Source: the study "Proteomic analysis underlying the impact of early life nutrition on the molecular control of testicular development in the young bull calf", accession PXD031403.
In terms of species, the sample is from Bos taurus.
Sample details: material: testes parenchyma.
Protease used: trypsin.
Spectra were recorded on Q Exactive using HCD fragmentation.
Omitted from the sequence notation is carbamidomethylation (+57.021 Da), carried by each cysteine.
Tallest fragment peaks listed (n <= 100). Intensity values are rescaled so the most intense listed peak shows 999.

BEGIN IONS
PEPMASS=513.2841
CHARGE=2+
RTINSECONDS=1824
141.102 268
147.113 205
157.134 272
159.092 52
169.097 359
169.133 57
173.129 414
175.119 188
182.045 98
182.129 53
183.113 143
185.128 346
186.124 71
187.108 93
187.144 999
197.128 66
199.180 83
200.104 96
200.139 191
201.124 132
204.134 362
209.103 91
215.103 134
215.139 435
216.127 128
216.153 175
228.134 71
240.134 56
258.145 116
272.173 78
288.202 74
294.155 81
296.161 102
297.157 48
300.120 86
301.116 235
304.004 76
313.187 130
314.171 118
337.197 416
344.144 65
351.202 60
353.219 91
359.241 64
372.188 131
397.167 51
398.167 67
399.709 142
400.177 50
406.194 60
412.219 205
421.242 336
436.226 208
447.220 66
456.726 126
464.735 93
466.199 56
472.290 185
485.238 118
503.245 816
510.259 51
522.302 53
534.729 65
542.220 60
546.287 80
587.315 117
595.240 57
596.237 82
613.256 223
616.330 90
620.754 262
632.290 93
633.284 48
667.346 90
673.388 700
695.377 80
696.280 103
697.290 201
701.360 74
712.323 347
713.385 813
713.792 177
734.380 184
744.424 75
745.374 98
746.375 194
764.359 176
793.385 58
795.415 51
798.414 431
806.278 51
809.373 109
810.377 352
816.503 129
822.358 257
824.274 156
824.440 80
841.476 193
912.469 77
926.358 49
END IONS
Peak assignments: 147.113 -> y1; 157.134 -> a2; 185.128 -> b2; 186.124 -> y2-H2O; 187.108 -> y2-NH3; 204.134 -> y2; 296.161 -> b3-NH3; 297.157 -> internal AQP; 300.120 -> internal PSD; 313.187 -> b3; 406.194 -> y4; 412.219 -> y8-H2O^2+; 485.238 -> y5-H2O; 503.245 -> y5; 510.259 -> internal PLPSD; 616.330 -> y6; 695.377 -> y7-H2O; 713.385 -> y7
Match: LAQPLPSDGK (confident, 99%)
PTMs: none; Elemental formula: C45H76N12O15; Monoisotopic mass: 1024.5553 Da; Share of listed intensity explained: 24%; Source protein: Peroxisomal N(1)-acetyl-spermine/spermidine oxidase (PAOX, Q865R1); Location: 453-462; Neutral mass: 1024.554 Da; Order not fixed by the main ion series: L1-A2, S7-D8
Looks chimeric with: VGHFDPVTR (2+, m/z 514.27): 175.119 -> y1; 294.155 -> b3; 472.290 -> y4; 587.315 -> y5; 734.380 -> y6